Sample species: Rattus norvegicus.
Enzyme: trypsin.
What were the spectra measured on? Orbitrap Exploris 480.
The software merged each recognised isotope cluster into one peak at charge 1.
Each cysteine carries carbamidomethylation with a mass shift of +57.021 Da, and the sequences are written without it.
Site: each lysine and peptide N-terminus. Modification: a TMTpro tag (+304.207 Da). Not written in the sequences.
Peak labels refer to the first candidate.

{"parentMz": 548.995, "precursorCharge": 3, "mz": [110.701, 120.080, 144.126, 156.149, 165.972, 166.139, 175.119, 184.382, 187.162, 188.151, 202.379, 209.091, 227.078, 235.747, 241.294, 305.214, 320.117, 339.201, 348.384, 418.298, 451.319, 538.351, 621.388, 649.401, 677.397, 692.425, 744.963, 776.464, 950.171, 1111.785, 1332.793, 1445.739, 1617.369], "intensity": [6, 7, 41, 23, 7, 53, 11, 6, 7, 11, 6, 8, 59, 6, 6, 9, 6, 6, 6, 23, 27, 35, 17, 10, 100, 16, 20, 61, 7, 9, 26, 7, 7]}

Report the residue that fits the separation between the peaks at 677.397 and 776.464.
The match is valine (V): gap 99.067, residue mass 99.068.

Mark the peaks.
451.319	y1 +K
538.351	y2 +S
418.298	b1 +I
677.397	b3 +MQ
776.464	b4 +V
621.388	y3-CH4SO
692.425	y4-CH4SO
649.401	a3
305.214	intact tag

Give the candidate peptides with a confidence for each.
IMQVIAM(+15.99)SK
Match confidence: 99%